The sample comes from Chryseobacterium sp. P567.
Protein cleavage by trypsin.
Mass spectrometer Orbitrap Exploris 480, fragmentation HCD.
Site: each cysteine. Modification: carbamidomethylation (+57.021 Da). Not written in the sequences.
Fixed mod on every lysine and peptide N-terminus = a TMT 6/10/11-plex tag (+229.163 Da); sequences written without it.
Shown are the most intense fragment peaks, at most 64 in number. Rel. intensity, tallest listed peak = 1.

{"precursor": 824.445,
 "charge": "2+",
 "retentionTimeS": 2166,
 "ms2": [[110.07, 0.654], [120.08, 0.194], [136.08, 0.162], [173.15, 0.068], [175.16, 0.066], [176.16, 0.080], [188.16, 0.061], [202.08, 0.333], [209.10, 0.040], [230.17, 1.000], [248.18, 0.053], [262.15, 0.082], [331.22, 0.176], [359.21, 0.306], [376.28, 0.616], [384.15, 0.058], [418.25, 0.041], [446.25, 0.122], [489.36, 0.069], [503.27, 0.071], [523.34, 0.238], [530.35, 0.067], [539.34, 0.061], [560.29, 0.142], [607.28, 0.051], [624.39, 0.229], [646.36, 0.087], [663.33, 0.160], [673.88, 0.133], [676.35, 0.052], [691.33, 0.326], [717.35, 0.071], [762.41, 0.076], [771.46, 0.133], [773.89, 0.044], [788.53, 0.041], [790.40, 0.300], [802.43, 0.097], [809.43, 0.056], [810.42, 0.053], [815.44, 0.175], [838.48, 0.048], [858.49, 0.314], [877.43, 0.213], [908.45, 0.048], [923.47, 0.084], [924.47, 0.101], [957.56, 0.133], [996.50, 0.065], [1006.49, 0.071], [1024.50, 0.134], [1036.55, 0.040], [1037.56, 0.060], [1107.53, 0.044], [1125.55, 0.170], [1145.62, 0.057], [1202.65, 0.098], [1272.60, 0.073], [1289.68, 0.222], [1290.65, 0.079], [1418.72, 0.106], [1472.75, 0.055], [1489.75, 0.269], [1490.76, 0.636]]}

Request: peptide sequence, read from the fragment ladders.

The precursor m/z of 824.445 at charge 2+ translates to a neutral mass of 1646.875 Da.

For the y series, read from the C-terminus and start from water plus a proton (19.018):
y1 376.28: +357.26 = K(+229.16)
y2 523.34: +147.06 = F
y3 624.39: +101.05 = T
y4 771.46: +147.07 = F
y5 858.49: +87.03 = S
y6 957.56: +99.07 = V
y8 1145.62: +188.06 = a gap (could be G + M, or S + T, in either order)
y9 1202.65: +57.03 = G
y10 1289.68: +87.03 = S
From the last y ion to the whole peptide (MH+): 358.20 = E with the terminal +229.16

The b ions, taken from the N-terminus, build up from a proton (1.007):
b1 359.21: +358.20 = E with the terminal +229.16
b2 446.25: +87.04 = S
b3 503.27: +57.02 = G
b4 560.29: +57.02 = G
b5 691.33: +131.04 = M
b6 790.40: +99.07 = V
b7 877.43: +87.03 = S
b8 1024.50: +147.07 = F
b9 1125.55: +101.05 = T
b10 1272.60: +147.05 = F
The last b ion falls 357.27 short of MH+ minus water, which corresponds to K(+229.16)

The peptide in the match is ESGGMVSFTFK, at 1646.874 Da by calculation.

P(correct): 99%
Peak assignments:
- 120.08: imm F
- 230.17: whole tag
- 331.22: a1
- 359.21: b1
- 376.28: y1
- 418.25: a2
- 446.25: b2
- 503.27: b3
- 523.34: y2
- 560.29: b4
- 624.39: y3
- 663.33: a5
- 691.33: b5
- 762.41: a6
- 771.46: y4
- 790.40: b6
- 815.44: p-18^2
- 858.49: y5
- 877.43: b7
- 957.56: y6
- 996.50: a8
- 1006.49: b8-18
- 1024.50: b8
- 1107.53: b9-18
- 1125.55: b9
- 1145.62: y8
- 1202.65: y9
- 1272.60: b10
- 1289.68: y10